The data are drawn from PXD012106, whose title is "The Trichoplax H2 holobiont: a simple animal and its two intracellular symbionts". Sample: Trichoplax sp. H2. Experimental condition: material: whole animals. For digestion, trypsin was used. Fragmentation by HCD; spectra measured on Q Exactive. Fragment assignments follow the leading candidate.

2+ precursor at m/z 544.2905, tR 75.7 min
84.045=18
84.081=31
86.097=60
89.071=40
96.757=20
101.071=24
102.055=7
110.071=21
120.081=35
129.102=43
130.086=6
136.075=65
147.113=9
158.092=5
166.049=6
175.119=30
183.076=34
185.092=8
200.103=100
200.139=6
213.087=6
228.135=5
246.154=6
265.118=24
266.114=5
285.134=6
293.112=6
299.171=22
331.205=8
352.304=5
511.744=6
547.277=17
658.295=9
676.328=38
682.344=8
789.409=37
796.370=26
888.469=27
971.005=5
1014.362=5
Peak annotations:
- 175.119: y1 +R
- 331.205: y3 +GV
- 547.277: y5 +SE
- 676.328: y6 +E
- 789.409: y7 +L
- 888.469: y8 +V
- 200.103: b2 +AQ
- 299.171: b3 +V
- 158.092: y1-NH3
- 183.076: b2-NH3
- 796.370: b8-H2O
- 200.139: internal QV-CO
- 228.135: internal QV
- 84.045: E-H2O immonium
- 86.097: L/I immonium
- 101.071: Q immonium
- 102.055: E immonium
Peptide candidates:
* AQVLESEGVR	0.99
PTMs: none; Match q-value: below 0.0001; Order not fixed by the main ion series: A1-Q2, S6-E7, G8-V9